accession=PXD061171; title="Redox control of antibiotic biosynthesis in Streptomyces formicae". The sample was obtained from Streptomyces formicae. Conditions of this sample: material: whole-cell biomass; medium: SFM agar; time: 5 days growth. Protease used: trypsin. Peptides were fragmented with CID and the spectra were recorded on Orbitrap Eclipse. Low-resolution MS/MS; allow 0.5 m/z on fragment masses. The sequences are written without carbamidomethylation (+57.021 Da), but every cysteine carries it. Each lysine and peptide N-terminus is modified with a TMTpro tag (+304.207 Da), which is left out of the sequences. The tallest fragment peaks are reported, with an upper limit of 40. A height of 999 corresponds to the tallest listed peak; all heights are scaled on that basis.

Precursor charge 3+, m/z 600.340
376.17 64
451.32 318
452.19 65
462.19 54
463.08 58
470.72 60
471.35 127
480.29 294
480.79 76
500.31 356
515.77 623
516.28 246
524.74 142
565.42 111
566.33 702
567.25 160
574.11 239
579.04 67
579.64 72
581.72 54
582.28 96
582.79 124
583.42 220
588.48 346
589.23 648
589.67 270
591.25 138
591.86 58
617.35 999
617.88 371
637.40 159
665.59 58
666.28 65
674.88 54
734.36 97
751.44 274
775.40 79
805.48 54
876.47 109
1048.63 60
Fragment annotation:
y1	451.32
y2	566.33
y3	637.40
y4	751.44
y4^2	376.17
y6^2	462.19
b4	775.40
b5	876.47
b7	1048.63
b7^2	524.74
b8^2	582.28
b9^2	617.35
y4-NH3	734.36
y5-NH3	805.48
b6-H2O^2	480.29
b7-H2O^2	515.77
y1 isotope	452.19
y2 isotope	567.25
Best candidate: EIDLTTANADK
Confidence: very strong
PTMs: only the fixed ones | Formula: C65[13C]14H133N15[15N]4O27 | Calculated monoisotopic mass: 1797.9969 Da | Backbone bonds with an ion: 6 of 10 | Protein match: Histone protein Lsr2 (KY5_4486, A0A291QDE4) | Position in protein: 32-42 | Observed mass: 1797.998 Da | Order not fixed by the main ion series: E1-L4, T6-A7